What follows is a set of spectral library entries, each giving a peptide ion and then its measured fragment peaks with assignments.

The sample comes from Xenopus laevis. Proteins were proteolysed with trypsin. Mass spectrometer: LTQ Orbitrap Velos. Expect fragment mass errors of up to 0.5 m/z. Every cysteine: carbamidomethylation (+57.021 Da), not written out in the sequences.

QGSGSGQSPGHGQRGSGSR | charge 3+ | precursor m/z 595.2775
peak(313.32, 1); peak(382.23, 3); peak(400.23, 3) "b5-NH3"; peak(402.81, 7) "y8++"; peak(403.50, 3); peak(439.23, 2); peak(456.63, 3); peak(463.14, 2)
peak(471.14, 2); peak(474.26, 1); peak(485.69, 2); peak(499.85, 3) "y10++"; peak(504.76, 6); peak(527.68, 3); peak(533.75, 6); peak(548.44, 34) "y11++"
peak(573.52, 6); peak(577.63, 28); peak(578.33, 8); peak(583.43, 100) "b13++"; peak(584.09, 68) "b7-H2O"; peak(647.92, 1); peak(652.60, 1); peak(655.93, 9) "y13++"
peak(656.96, 1); peak(672.26, 5) "b8-NH3"; peak(673.25, 2) "b8-NH3 isotope"; peak(684.58, 19) "y14++"; peak(685.39, 3); peak(728.08, 7) "y15++"; peak(728.90, 2); peak(756.56, 7) "y16++"
peak(757.37, 2); peak(791.15, 2); peak(796.62, 2); peak(800.11, 23) "y17++"; peak(800.95, 4); peak(805.20, 2); peak(828.58, 3) "y18++"; peak(963.46, 2)
Confidence: high

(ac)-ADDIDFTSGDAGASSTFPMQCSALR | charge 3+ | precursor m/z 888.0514
peak(344.23, 7) "b3"; peak(429.17, 8); peak(457.21, 21) "b4"; peak(481.86, 15) "y8++"; peak(555.38, 9) "y9++"; peak(572.25, 11) "b5"; peak(606.34, 7) "y5"; peak(693.09, 8) "y12++"
peak(719.35, 10) "b6"; peak(728.55, 8) "y13++"; peak(757.06, 9) "y14++"; peak(759.48, 7); peak(792.67, 12) "y15++"; peak(820.33, 18) "b7"; peak(821.54, 11); peak(826.47, 15)
peak(850.01, 21) "y16++"; peak(869.73, 32); peak(870.63, 36); peak(873.59, 16); peak(874.62, 11); peak(922.14, 32) "y18++"; peak(923.01, 12); peak(945.26, 6)
peak(962.47, 51) "y8"; peak(963.53, 27) "y8 isotope"; peak(964.58, 11); peak(972.67, 71) "y19++"; peak(973.51, 18); peak(1009.05, 10); peak(1046.13, 41) "y20++"; peak(1046.98, 9)
peak(1085.72, 8); peak(1094.51, 14) "y21-H2O++"; peak(1103.63, 100) "y21++"; peak(1104.55, 40); peak(1109.51, 10) "y9"; peak(1110.48, 7) "y9 isotope"; peak(1160.33, 13) "y22++"; peak(1210.51, 6) "y10"
Confidence: high